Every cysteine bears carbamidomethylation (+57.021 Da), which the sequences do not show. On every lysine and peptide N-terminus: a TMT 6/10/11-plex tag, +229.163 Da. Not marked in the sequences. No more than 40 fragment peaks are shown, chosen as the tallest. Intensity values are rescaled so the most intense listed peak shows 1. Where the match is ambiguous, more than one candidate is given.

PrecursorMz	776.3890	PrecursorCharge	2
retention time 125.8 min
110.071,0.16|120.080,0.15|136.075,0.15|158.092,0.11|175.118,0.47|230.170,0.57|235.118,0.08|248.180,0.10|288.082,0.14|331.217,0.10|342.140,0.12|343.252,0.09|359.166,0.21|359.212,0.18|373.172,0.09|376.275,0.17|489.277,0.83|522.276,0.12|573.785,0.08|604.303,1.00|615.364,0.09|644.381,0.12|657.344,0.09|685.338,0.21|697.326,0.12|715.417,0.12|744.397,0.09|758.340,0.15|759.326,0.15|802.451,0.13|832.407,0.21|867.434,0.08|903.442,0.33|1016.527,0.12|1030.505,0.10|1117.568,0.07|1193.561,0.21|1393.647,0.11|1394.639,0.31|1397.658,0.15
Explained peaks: 120.080 -> immonium F | 136.075 -> immonium Y | 158.092 -> y1-NH3 | 175.118 -> y1 | 230.170 -> intact tag | 331.217 -> a1 | 359.212 -> b1 | 522.276 -> b2 | 657.344 -> a3 | 685.338 -> b3 | 832.407 -> b4 | 867.434 -> y7 | 903.442 -> b5 | 1016.527 -> b6 | 1030.505 -> y8 | 1117.568 -> b7 | 1193.561 -> y9
Best candidate: EYYFAITMER (99%)
Monoisotopic mass: 1550.7642 Da
Matched intensity: 41%
Species: Felis catus
Order not fixed by the main ion series: M8-E9

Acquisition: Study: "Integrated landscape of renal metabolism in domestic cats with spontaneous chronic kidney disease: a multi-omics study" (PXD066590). The origin of the sample is Felis catus. Experimental condition: material: kidney cortex. Digestion protease: trypsin. These spectra were measured on Orbitrap Fusion Lumos.